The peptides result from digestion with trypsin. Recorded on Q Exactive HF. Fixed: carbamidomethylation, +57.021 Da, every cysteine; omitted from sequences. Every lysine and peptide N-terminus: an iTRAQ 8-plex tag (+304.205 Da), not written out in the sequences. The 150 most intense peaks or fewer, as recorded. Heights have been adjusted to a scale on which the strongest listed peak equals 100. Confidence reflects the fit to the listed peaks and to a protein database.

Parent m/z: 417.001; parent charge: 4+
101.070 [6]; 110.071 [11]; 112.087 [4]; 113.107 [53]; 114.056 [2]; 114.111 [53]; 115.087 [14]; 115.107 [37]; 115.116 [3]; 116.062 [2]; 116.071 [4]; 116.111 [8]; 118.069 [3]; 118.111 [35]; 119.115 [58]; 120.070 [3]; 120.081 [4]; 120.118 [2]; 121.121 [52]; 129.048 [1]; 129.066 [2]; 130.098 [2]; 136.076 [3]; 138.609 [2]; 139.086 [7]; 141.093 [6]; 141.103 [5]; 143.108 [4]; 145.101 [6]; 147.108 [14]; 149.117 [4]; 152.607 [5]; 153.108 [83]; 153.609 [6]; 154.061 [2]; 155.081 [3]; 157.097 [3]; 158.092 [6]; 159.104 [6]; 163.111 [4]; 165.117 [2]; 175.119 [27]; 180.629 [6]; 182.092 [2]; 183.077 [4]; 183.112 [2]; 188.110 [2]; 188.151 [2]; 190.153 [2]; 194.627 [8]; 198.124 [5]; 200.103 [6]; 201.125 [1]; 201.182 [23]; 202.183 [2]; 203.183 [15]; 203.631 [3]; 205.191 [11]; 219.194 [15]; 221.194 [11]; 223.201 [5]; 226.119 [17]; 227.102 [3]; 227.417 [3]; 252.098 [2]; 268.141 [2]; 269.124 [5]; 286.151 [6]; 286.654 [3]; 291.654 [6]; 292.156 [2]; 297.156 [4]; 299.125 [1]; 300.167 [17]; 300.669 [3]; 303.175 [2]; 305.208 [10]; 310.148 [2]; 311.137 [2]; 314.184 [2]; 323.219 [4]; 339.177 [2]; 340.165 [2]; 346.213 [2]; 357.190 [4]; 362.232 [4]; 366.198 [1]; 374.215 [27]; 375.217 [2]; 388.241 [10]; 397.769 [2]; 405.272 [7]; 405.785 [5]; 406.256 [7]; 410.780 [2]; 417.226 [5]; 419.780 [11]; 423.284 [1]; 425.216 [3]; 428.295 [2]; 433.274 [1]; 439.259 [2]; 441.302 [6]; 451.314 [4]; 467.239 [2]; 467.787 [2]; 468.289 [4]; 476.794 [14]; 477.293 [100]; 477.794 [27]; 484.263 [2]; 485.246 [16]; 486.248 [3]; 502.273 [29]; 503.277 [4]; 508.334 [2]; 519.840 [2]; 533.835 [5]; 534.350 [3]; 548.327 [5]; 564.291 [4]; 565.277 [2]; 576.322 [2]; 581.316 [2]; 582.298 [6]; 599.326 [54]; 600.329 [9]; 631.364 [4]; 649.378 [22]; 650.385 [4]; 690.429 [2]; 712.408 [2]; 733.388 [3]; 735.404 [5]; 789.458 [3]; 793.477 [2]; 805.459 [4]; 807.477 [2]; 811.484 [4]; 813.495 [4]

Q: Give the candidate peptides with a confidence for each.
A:
1. TKDLPQAQR | 0.99

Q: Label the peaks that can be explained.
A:
175.119	y1
303.175	y2
374.215	y3
502.273	y4
599.326	y5
300.167	y5++
712.408	y6
406.256	b1
419.780	b2++
477.293	b3++
533.835	b4++
158.092	y1-NH3
286.151	y2-NH3
357.190	y3-NH3
484.263	y4-H2O
485.246	y4-NH3
582.298	y5-NH3
291.654	y5-NH3++
410.780	b2-H2O++
468.289	b3-H2O++
297.156	int PQA
425.216	int PQAQ
101.070	imm(Q)
112.087	imm(R-NH3)
113.107	reporter
114.111	reporter
115.107	reporter
115.116	reporter
116.111	reporter
118.111	reporter
119.115	reporter
120.118	reporter
121.121	reporter
292.156	y5-NH3++ isotope
300.669	y5++ isotope
375.217	y3 isotope
477.794	b3++ isotope
486.248	y4-NH3 isotope
503.277	y4 isotope
600.329	y5 isotope

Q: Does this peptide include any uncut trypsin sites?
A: Total missed: 1 (after K2).

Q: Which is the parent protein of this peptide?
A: Hemopexin (A0A8C2RDF4), residues 495 to 503; it is shared, with other genes numbering 1.

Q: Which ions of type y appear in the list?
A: y1, y2, y3, y4, y5 and y6.

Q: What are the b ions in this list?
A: b1, b2, b3 and b4.